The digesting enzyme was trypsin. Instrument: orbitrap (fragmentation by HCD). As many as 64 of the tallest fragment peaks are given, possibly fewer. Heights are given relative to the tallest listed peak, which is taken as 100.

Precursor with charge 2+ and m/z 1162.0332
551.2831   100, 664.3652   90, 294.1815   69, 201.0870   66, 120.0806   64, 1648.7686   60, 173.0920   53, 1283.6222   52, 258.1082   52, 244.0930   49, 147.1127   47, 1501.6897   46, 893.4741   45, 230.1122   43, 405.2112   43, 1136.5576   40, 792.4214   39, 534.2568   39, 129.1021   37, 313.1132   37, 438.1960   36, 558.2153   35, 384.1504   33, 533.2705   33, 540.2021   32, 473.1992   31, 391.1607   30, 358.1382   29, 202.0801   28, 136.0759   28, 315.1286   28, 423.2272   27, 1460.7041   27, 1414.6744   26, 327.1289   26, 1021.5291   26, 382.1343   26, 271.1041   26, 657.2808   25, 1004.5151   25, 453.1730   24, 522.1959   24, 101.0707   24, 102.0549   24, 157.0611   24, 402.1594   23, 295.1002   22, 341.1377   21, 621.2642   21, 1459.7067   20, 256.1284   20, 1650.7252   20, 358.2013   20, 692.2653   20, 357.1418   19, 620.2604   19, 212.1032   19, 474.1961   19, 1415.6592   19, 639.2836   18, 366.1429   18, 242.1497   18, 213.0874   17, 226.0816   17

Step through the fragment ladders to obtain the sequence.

Precursor (2+) at m/z 1162.0332: neutral mass 2322.052 Da.

We read the y series from the C-terminus, starting from water plus a proton (19.018):
y1 147.1127: +128.0949 = K
y2 294.1815: +147.0688 = F
y3 423.2272: +129.0457 = E
y4 551.2831: +128.0559 = Q
y5 664.3652: +113.0821 = L/I
y6 792.4214: +128.0562 = Q
y7 893.4741: +101.0527 = T
y8 1021.5291: +128.0550 = Q
y9 1136.5576: +115.0285 = D
y10 1283.6222: +147.0646 = F
y11 1414.6744: +131.0522 = M
y12 1501.6897: +87.0153 = S
y13 1648.7686: +147.0789 = F
Delta mass, final y ion to intact peptide (MH+): 674.29 = an unresolved gap

b ladder from the N-terminus, baseline proton = 1.007:
b2 201.0870: +200.0797 = a gap consistent with A + E, or C + P
b3 258.1082: +57.0212 = G
b4 315.1286: +57.0204 = G
b5 402.1594: +87.0308 = S

Across the two ladders, b 402.1594 to the complement of y 1648.7686: 273.14 = an unresolved gap

That gives [200.0797]GGS[273.14]FSMFDQTQLQEFK; these steps do not settle the rest. L stands for leucine or isoleucine, which have the same mass.

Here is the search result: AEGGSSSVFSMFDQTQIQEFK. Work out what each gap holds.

200.0797: AE, 200.080 by calculation
273.14: SSV, 273.132 by calculation
Its calculated mass is 2322.047 Da, and the precursor gives 2322.052.

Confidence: very high
Assignments: 101.0707 -> imm(Q) | 102.0549 -> imm(E) | 120.0806 -> imm(F) | 129.1021 -> y1-H2O | 147.1127 -> y1 | 173.0920 -> a2 | 201.0870 -> b2 | 202.0801 -> int. GGS | 230.1122 -> a3 | 242.1497 -> int. QI | 244.0930 -> int. DQ | 258.1082 -> b3 | 294.1815 -> y2 | 315.1286 -> b4 | 384.1504 -> b5-H2O | 391.1607 -> int. FDQ | 402.1594 -> b5 | 405.2112 -> y3-H2O | 423.2272 -> y3 | 473.1992 -> int. DQTQ | 533.2705 -> y4-H2O | 534.2568 -> y4-NH3 | 551.2831 -> y4 | 558.2153 -> b7-H2O | 657.2808 -> b8-H2O | 664.3652 -> y5 | 792.4214 -> y6 | 893.4741 -> y7 | 1004.5151 -> y8-NH3 | 1021.5291 -> y8 | 1136.5576 -> y9 | 1283.6222 -> y10 | 1414.6744 -> y11 | 1501.6897 -> y12 | 1648.7686 -> y13